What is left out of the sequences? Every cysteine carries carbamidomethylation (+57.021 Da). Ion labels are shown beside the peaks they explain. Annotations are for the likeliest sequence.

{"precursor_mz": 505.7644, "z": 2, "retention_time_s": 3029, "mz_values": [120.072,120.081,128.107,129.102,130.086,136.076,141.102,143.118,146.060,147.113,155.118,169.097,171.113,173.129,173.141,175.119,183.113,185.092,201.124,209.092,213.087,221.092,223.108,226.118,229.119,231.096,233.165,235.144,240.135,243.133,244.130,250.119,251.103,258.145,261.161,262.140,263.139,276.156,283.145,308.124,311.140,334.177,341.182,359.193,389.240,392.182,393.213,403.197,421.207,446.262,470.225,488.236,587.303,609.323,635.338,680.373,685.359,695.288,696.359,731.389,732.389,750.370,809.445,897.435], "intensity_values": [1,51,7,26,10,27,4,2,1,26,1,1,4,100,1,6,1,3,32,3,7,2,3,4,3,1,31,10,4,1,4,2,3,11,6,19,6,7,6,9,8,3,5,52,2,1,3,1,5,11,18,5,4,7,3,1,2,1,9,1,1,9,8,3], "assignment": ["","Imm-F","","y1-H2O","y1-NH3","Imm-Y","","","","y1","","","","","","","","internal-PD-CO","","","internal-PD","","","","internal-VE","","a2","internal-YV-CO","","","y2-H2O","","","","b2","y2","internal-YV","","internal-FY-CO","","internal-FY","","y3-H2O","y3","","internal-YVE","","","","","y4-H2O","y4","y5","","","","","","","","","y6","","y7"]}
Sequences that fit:
1. IFYVEPDK [99%]
Monoisotopic mass: 1009.5120 Da; Mass error: +2.2 ppm; Intensity explained: 56%; Backbone bonds with an ion: 7 of 7; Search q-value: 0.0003; Measured neutral mass: 1009.514 Da; Stretches of unproven order: none
Likely co-fragmented peptide: TVLSYGLEK/2 at m/z 505.28, with b2 (201.124), y2 (276.156), y3 (389.240), y4 (446.262), y5 (609.323), y6 (696.359), y7 (809.445)

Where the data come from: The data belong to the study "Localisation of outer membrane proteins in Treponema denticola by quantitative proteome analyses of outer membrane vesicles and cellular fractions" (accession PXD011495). Sampled organism(s): Treponema denticola ATCC 35405. Conditions of this sample: strain: ATCC 35405. Peptides were generated by digestion with trypsin. Instrument: Q Exactive (fragmentation by HCD).